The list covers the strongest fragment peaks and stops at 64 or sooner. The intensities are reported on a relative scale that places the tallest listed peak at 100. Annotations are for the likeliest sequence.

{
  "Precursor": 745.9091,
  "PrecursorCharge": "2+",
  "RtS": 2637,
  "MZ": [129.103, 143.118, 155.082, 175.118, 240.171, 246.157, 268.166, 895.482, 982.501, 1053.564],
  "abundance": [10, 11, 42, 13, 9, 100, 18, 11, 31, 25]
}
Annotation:
175.12: y1
246.16: y2
895.48: y8
982.50: y9
1053.56: y10
268.17: b3
143.12: a2
240.17: a3
155.08: internal PG
Top candidate: GLPGIASGQHLVDAR
Estimated probability: 90%
Modifications: none
Molecular formula: C64H107N21O20
Precursor error: +2.4 ppm
Share of listed intensity explained: 96%
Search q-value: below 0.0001
Measured neutral mass: 1489.804 Da

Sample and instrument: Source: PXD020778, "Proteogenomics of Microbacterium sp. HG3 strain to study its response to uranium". Sample source (organism): Microbacterium sp. Sample conditions: strain: HG3. Proteolysis was carried out with trypsin. Instrument of acquisition: Q Exactive HF.